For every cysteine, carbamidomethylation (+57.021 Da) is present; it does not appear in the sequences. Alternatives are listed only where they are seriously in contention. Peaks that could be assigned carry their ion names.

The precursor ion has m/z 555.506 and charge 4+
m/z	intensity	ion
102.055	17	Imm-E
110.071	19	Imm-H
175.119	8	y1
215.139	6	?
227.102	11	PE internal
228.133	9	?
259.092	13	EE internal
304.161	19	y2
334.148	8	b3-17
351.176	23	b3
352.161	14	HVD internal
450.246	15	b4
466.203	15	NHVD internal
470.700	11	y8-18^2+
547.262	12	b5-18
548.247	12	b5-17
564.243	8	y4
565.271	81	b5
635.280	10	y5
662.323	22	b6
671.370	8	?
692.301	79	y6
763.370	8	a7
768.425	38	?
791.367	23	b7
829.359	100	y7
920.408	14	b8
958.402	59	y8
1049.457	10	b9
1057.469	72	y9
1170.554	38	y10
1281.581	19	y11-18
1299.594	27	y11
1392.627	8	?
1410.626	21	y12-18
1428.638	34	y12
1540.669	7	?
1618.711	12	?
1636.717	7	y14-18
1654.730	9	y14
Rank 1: VNHVDPEEEIVEHGAMEER
Probability: 0.99
Modifications: none | Chemical formula: C92H143N27O35S | Calculated monoisotopic mass: 2217.9961 Da | Matched intensity: 90% | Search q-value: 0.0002 | Observed mass: 2217.995 Da | Residues the ladder does not order: V1-H3, M16-E17

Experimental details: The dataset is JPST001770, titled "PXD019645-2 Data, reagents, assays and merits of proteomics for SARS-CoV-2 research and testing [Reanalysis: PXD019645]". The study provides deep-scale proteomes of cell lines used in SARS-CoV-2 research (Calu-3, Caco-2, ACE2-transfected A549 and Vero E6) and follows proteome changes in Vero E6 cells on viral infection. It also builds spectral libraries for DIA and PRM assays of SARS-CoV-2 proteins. Digestion: trypsin. Instrument = Orbitrap Fusion Lumos.